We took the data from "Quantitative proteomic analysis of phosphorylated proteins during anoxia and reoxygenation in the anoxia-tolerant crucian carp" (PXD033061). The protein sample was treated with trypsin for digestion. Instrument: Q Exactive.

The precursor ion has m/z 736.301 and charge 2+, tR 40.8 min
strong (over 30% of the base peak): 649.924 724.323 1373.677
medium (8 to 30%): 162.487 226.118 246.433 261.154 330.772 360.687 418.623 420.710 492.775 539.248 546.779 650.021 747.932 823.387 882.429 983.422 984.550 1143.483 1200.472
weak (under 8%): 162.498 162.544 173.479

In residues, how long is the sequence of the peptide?
Residues: 13.

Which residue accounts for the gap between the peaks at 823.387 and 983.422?
The residue mass of cysteine (C) with carbamidomethylation is 160.031, which matches the gap of 160.035.

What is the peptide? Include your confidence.
#1 DGVGC(cam)C(cam)VGQYDNK [0.99]

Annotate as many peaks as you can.
261.15 y2 | 539.25 y4 | 724.32 y6 | 823.39 y7 | 983.42 y8 | 1200.47 y10

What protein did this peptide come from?
cAMP-dependent protein kinase type II-alpha regulatory subunit (LOC113093969, A0A6P6P2Q5, Carassius auratus), residues 190 to 202 (shared; other genes: 1).

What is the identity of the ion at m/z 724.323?
The identity of the m/z 724.323 peak is y6: the last 6 residues (GQYDNK), charge 1+.

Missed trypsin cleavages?
No site was missed.

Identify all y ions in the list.
y2, y4, y6, y7, y8 and y10.